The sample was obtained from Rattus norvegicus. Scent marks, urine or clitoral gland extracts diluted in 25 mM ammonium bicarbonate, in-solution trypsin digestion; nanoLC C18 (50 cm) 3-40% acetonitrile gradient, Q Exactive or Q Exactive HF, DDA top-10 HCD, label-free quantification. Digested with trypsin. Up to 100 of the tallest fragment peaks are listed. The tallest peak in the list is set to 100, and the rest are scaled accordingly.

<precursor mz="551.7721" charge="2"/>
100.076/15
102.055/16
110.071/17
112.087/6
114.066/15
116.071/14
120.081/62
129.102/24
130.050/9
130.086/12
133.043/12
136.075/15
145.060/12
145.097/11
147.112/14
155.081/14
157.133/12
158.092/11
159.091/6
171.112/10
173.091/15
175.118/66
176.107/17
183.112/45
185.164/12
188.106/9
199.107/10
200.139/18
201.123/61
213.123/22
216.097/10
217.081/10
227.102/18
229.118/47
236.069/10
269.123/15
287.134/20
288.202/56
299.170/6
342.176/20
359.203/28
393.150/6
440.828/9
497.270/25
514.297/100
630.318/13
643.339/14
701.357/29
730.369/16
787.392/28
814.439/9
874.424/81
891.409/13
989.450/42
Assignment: LDSGSEPELR, probability 0.99
Theoretical neutral mass: 1101.5302 Da | Cleavages seen: 8 of 9 | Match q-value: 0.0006 | Taxon: Rattus norvegicus | Observed mass: 1101.530 Da | Termini: one end was not made by the enzyme
Fragment annotation: 102.055 is imm E; 112.087 is imm R-NH3; 145.060 is internal SG; 158.092 is y1-NH3; 175.118 is y1; 199.107 is internal EP-CO; 201.123 is a2; 217.081 is internal SE; 227.102 is internal EP; 229.118 is b2; 288.202 is y2; 497.270 is y4-NH3; 514.297 is y4; 643.339 is y5; 730.369 is y6; 787.392 is y7; 874.424 is y8; 989.450 is y9